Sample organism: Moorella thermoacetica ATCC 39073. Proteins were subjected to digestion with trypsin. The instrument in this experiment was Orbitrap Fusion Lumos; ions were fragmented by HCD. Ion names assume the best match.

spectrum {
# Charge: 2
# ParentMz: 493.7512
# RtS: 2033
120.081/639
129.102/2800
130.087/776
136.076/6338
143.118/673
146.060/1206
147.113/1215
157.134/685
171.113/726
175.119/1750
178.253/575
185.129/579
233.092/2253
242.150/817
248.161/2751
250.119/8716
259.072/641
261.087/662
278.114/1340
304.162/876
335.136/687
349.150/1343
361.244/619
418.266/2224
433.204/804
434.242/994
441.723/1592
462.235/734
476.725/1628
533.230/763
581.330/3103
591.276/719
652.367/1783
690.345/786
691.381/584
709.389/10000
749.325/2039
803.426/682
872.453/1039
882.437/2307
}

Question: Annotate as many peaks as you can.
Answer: 147.113: y1 +K | 248.161: y2 +T | 361.244: y3 +L | 418.266: y4 +G | 581.330: y5 +Y | 652.367: y6 +A | 709.389: y7 +G | 872.453: y8 +Y | 278.114: b2 +NY | 335.136: b3 +G | 129.102: y1-H2O | 130.087: y1-NH3 | 691.381: y7-H2O | 261.087: b2-NH3 | 250.119: a2 | 143.118: internal GL-CO | 171.113: internal GL | 349.150: internal GAYG | 136.076: imm Y

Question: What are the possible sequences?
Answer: NYGAYGLTK
Probability correct: 99%

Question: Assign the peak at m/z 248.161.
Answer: It is y2 at m/z 248.161: the last 2 residues (TK), charge 1+.

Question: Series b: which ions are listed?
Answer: b2 and b3.

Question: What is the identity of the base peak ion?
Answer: The signal at m/z 709.389 corresponds to y7, namely the last 7 residues (GAYGLTK), charge 1+.

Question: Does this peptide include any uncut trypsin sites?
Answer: Missed cleavages: none.